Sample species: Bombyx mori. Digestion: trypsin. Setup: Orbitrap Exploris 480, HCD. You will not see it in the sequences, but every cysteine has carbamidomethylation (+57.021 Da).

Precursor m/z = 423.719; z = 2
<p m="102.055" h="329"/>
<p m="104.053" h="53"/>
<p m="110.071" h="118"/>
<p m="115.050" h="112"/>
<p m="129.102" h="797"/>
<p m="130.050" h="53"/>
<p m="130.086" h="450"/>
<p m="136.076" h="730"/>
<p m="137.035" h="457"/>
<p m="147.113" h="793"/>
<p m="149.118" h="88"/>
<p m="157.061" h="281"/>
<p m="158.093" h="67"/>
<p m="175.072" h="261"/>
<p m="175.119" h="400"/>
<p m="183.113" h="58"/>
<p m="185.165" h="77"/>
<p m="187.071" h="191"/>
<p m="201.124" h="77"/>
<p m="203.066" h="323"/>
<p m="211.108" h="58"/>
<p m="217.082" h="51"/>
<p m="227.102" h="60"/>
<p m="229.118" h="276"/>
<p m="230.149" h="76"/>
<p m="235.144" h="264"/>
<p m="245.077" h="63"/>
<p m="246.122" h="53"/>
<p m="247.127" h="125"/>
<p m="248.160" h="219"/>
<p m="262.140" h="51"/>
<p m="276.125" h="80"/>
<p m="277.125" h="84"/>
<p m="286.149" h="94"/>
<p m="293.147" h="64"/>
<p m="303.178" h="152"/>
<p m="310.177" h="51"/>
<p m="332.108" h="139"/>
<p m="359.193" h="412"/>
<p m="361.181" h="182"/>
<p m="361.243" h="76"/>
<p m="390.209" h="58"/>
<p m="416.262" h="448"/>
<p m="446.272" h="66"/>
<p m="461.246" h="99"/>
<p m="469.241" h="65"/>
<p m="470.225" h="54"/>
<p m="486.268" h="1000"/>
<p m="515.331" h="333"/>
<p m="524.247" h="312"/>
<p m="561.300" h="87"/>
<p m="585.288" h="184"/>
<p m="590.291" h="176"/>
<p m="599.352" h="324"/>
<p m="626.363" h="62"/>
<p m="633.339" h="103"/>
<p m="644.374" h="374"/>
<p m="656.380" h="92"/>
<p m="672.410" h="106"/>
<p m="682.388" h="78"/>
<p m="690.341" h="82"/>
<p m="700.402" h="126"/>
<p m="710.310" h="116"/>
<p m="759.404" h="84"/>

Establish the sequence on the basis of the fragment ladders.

The precursor at m/z 423.719, charge 2+, has a neutral mass of 845.423 Da.

In the y series, reading runs from the C-terminus and begins at water plus a proton (19.018):
y1 175.119: +156.101 = R
y2 303.178: +128.059 = Q
y3 416.262: +113.084 = L/I
y4 515.331: +99.069 = V
y5 644.374: +129.043 = E
y6 759.404: +115.030 = D
Interval from the last y ion to the full peptide (MH+): 87.03 = S

Beginning at a proton (1.007), read the b ions from the N-terminus:
b2 203.066: +202.059 = a gap that could be A + M, or D + S
b3 332.108: +129.042 = E

SDEVLQR matches; calculated mass 845.424 Da. The steps do not tell L from I, so the letters chosen there are not shown by the ladders.

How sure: 0.99
Assignments:
102.055 immonium E
158.093 y1-NH3+
175.072 a2+
175.119 y1+
203.066 b2+
286.149 y2-NH3+
303.178 y2+
332.108 b3+
416.262 y3+
515.331 y4+
626.363 y5-H2O+
644.374 y5+
759.404 y6+